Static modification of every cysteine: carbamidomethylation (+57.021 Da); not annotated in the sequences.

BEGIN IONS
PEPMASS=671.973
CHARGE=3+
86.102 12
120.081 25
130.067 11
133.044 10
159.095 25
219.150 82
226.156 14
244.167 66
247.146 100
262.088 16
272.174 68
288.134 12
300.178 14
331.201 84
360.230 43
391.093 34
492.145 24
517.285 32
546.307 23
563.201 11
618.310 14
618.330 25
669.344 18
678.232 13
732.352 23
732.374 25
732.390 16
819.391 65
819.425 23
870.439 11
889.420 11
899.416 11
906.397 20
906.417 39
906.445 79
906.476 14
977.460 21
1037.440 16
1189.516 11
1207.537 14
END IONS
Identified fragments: y2 at 244.167, y3 at 331.201, y4 at 517.285, y5 at 618.330, y6 at 732.374, y7 at 819.391, y8 at 906.445, y9 at 977.460, y11 at 1207.537, b2 at 247.146, b3 at 360.230, b4 at 546.307, b8 at 1037.440, y2-H2O at 226.156, y8-NH3 at 889.420, y11-H2O at 1189.516, a2 at 219.150, internal TC at 262.088, internal WT at 288.134, internal CDD at 391.093, internal TCDD at 492.145, internal WTCD at 563.201, Imm-F at 120.081, Imm-C(cam) at 133.044, Imm-W at 159.095
Peptide: VFIWTCDDASSNTWSPK
Confidence in the match: 0.99
Other candidates: -
PTMs: only the fixed ones | Elemental formula: C90H128N22O29S | Calculated monoisotopic mass: 2012.8938 Da | Intensity explained: 74% | Backbone bonds with an ion: 12 of 16 | Residues whose order the peaks leave open: V1-F2, T5-C6, P16-K17

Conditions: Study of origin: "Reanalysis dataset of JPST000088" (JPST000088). Organism(s): Homo sapiens. The enzyme used for digestion was trypsin. The instrument used was TripleTOF 5600.